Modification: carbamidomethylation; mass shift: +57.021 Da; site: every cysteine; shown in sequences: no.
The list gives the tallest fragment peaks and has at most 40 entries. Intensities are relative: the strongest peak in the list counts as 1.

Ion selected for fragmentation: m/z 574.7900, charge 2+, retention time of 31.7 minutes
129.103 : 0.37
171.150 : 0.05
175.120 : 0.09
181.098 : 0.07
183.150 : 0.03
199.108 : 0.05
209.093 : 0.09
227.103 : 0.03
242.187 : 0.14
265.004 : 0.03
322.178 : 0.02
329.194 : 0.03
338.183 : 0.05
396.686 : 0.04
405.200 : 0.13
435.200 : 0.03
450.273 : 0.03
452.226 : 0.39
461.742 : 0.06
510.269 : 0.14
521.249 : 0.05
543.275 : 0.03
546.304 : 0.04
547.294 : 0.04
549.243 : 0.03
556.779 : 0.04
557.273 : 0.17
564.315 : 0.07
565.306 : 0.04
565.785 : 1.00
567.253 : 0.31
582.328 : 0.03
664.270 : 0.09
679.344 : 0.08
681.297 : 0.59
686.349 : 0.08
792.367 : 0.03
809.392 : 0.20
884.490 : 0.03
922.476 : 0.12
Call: EPLKNN(+0.98)NYR
Chance of being right: 99%
Mass error: +2.8 ppm | Explained intensity: 78% | Cleavages seen: 8 of 8 | Protein's organism: Homo sapiens | Measured neutral mass: 1147.565 Da
Assigned peaks: 175.12 y1, 199.11 a2, 209.09 b2-H2O, 227.10 b2, 242.19 internal LK, 322.18 b3-H2O, 338.18 y2, 396.69 y6-NH3++, 405.20 y6++, 435.20 y3-NH3, 450.27 b4-H2O, 452.23 y3, 461.74 y7++, 510.27 y8++, 549.24 y4-H2O, 564.32 b5-H2O, 565.79 precursor-H2O++, 567.25 y4, 582.33 b5, 664.27 y5-NH3, 679.34 b6-H2O, 681.30 y5, 792.37 y6-NH3, 809.39 y6, 922.48 y7

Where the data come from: In terms of species, the sample is from Homo sapiens. Fragmentation = HCD.